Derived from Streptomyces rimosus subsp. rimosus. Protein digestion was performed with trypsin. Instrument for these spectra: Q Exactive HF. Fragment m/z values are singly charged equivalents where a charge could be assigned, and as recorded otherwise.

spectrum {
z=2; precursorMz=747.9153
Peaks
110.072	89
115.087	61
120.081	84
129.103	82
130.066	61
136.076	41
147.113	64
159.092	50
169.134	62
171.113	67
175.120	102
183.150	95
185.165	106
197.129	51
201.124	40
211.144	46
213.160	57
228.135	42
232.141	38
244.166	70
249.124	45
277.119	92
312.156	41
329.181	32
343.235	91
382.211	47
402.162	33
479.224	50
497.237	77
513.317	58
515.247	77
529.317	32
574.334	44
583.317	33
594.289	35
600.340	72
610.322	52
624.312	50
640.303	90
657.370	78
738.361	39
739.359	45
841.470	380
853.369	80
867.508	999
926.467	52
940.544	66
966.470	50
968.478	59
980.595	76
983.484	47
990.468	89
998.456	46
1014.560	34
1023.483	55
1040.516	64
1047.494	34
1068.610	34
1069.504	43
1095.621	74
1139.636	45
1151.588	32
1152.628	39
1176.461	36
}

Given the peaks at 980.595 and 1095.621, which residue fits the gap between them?
Between the peaks lies a gap of 115.026, matching aspartate (D), for which the residue mass is 115.027.

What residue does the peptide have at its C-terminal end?
Arginine, R.

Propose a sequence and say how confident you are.
LGAGTDIPLGSPIAGR
Estimated confidence: 0.99
Next best: none in contention

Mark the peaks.
b2 = 171.113 | y1 = 175.120 | y2 = 232.141 | b5-H2O = 382.211 | b6-H2O = 497.237 | y5 = 513.317 | b6 = 515.247 | y6-NH3 = 583.317 | b7-H2O = 610.322 | y7 = 657.370 | y9 = 867.508 | y10 = 980.595 | y11 = 1095.621